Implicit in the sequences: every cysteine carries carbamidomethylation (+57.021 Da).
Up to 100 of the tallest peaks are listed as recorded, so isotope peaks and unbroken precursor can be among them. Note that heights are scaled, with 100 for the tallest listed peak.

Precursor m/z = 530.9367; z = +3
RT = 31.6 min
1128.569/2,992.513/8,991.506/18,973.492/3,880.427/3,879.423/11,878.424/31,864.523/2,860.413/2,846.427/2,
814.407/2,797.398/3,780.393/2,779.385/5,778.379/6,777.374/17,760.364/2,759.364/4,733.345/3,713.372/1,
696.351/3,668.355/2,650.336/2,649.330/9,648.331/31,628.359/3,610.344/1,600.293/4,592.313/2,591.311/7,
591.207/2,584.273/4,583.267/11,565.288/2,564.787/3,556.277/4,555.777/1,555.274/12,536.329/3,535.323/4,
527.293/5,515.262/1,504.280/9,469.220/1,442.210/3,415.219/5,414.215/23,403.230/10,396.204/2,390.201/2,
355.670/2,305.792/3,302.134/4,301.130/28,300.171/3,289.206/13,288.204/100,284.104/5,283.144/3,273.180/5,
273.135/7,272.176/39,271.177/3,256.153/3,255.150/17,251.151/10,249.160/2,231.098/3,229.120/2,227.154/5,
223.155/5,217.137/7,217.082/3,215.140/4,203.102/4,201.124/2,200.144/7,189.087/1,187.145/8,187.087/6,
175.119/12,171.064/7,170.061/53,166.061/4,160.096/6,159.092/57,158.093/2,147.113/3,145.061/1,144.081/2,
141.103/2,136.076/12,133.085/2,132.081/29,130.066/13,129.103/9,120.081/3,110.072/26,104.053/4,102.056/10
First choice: WIYHLTEGSTDLR
Match confidence: almost certain
Mods: none; Molecular formula: C72H107N19O22; Precursor mass error: +2.8 ppm; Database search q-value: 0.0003; Neutral mass: 1589.788 Da; Order not fixed by the main ion series: W1-I2
Peaks accounted for: y_1 175.119, y_2 288.204, y_3 403.230, y_4 504.280, y_5 591.311, y_6 648.331, y_7 777.374, y_8 878.424, y_9 991.506, y_10 1128.569, y_10(2+) 564.787, b_2 300.171, b_4 600.293, b_5 713.372, y_1-17 158.093, y_2-17 271.177, y_7-18 759.364, y_8-18 860.413, y_9-18 973.492, a_2 272.176, internal-GS 145.061, internal-LT-28 187.145, internal-ST 189.087, internal-DL-28 201.124, internal-TE-28 203.102, internal-LT 215.140, internal-TD 217.082, internal-HL-28 223.155, internal-DL 229.120, internal-TE 231.098, internal-HL 251.151, internal-YH-28 273.135, internal-YH 301.130, internal-IYH 414.215, internal-YHLT 515.262, imm(E) 102.056, imm(H) 110.072, imm(Y) 136.076, imm(W) 159.092, imm(W) iso1 160.096, a_2 iso1 273.180, y_2 iso1 289.206, internal-YH iso1 302.134, internal-IYH iso1 415.219, y_10(2+) iso1 565.288, y_5 iso1 592.313, y_6 iso1 649.330, y_6 iso2 650.336, y_7-18 iso1 760.364, y_7 iso1 778.379, y_7 iso2 779.385, y_7 iso3 780.393, y_8 iso1 879.423, y_8 iso2 880.427, y_9 iso1 992.513

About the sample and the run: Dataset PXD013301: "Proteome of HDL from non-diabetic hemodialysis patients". Species sampled: Homo sapiens. The sample: material: HDL from plasma; clinical group: healthy control (potential kidney donor). Digest: trypsin. Instrument of acquisition: Q Exactive.